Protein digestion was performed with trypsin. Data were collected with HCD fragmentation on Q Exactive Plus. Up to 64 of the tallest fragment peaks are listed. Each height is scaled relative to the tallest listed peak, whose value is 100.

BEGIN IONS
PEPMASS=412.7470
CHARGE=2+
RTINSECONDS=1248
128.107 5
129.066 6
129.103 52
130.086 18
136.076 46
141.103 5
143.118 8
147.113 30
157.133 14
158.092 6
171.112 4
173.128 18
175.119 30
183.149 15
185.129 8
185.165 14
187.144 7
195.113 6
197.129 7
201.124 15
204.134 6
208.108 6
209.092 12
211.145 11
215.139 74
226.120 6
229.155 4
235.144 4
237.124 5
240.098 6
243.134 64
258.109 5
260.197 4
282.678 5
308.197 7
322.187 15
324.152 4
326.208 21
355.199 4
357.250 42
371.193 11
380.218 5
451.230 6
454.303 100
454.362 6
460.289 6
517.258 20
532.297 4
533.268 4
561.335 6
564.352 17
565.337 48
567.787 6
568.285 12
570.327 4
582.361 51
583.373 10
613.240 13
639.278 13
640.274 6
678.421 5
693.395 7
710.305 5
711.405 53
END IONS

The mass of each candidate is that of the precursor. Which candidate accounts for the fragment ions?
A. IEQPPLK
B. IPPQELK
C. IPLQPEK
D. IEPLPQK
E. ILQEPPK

The answer is A. Number of matched b and y ions: 8 for A, 5 for B, 3 for C, 4 for D and 2 for E.

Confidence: 99%
Peak labels:
| m/z | ion |
|---|---|
| 129.103 | y1-H2O+ |
| 130.086 | y1-NH3+ |
| 147.113 | y1+ |
| 183.149 | internal PL-CO |
| 195.113 | internal PP |
| 211.145 | internal PL |
| 215.139 | a2+ |
| 226.120 | internal QP |
| 240.098 | internal EQ-H2O |
| 243.134 | b2+ |
| 258.109 | internal EQ |
| 260.197 | y2+ |
| 308.197 | internal PPL |
| 357.250 | y3+ |
| 371.193 | b3+ |
| 454.303 | y4+ |
| 565.337 | y5-NH3+ |
| 582.361 | y5+ |
| 693.395 | y6-H2O+ |
| 711.405 | y6+ |